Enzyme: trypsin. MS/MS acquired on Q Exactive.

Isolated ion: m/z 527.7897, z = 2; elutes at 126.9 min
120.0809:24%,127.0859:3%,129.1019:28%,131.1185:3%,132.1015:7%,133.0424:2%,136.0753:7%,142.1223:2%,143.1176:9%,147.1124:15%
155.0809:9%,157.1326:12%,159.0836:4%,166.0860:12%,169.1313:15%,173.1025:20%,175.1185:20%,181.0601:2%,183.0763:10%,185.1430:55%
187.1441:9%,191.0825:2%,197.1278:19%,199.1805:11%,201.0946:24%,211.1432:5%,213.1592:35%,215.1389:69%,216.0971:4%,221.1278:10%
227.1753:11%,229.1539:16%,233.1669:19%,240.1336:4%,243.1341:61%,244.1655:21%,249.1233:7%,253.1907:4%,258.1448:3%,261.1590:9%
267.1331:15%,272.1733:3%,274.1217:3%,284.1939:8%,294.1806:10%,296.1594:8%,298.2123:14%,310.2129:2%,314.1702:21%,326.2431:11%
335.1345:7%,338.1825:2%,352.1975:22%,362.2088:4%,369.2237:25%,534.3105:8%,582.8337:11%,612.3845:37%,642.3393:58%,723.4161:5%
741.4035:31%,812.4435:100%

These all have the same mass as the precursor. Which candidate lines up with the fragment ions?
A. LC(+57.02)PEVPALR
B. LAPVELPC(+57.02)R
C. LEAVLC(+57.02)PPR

LEAVLC(+57.02)PPR, candidate C.

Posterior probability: 0.99
Assigned peaks:
* 812.4435 = y7
* 215.1389 = a2
* 243.1341 = b2
* 642.3393 = y5
* 213.1592 = int(VL)
* 741.4035 = y6
* 369.2237 = y3
* 352.1975 = y3-NH3
* 314.1702 = b3
* 175.1185 = y1
* 284.1939 = int(AVL)
* 296.1594 = b3-H2O
* 272.1733 = y2
* 274.1217 = int(LC(+57.02))
* 133.0424 = imm(C(cam))